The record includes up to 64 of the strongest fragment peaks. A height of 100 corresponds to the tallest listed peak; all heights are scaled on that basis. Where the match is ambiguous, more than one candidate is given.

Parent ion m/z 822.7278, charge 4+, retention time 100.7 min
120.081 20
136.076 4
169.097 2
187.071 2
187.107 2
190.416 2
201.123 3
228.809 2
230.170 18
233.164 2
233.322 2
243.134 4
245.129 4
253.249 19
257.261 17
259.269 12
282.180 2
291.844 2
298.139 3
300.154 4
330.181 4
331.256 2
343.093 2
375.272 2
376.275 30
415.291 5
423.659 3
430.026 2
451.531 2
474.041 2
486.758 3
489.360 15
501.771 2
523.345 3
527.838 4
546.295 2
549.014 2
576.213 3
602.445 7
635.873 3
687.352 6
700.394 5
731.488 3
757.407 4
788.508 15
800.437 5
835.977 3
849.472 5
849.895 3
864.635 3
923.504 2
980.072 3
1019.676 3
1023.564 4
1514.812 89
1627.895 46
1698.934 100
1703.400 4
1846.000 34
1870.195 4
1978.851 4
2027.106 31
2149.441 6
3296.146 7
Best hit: [+229.1629]-IQK[+229.1629]PESEEDIAFLSVLELGELIK[+229.1629]
Estimated confidence: 99%
Next best: n/a
Modified residues: a TMT 6/10/11-plex tag on the N-terminus, a TMT 6/10/11-plex tag on K3 and a TMT 6/10/11-plex tag on K23
Formula: C142[13C]12H254N29[15N]3O45
Calculated monoisotopic mass: 3286.8884 Da
Share of listed intensity explained: 67%
Protein: Amidase domain-containing protein (KIW84_071051, A0A9D4ZVD8)
Residues: 157-179
Measured neutral mass: 3286.882 Da
Residues whose order the peaks leave open: I1-E5, S6-E7, L13-S14, V15-L18
Identified fragments: 120.081 (imm(F)) | 169.097 (internal SV-H2O) | 187.071 (internal GE) | 187.107 (internal SV) | 201.123 (internal LS) | 230.170 (cleaved tag) | 243.134 (internal LE) | 300.154 (internal DIA) | 376.275 (y1) | 489.360 (y2) | 527.838 (b5²⁺) | 602.445 (y3) | 635.873 (b7²⁺) | 700.394 (b8²⁺) | 731.488 (y4) | 788.508 (y5) | 923.504 (b12²⁺) | 1023.564 (b14²⁺) | 1514.812 (b9) | 1627.895 (b10) | 1698.934 (b11) | 1846.000 (b12)

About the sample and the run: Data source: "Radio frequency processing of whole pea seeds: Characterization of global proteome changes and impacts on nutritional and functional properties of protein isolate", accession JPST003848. The biological source of the sample is Lathyrus oleraceus subsp. oleraceus. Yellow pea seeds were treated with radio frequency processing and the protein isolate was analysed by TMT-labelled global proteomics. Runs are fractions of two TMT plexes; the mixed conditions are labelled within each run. Experimental condition: material: seed protein isolate. Digest: trypsin. Mass spectrometer used: Q Exactive.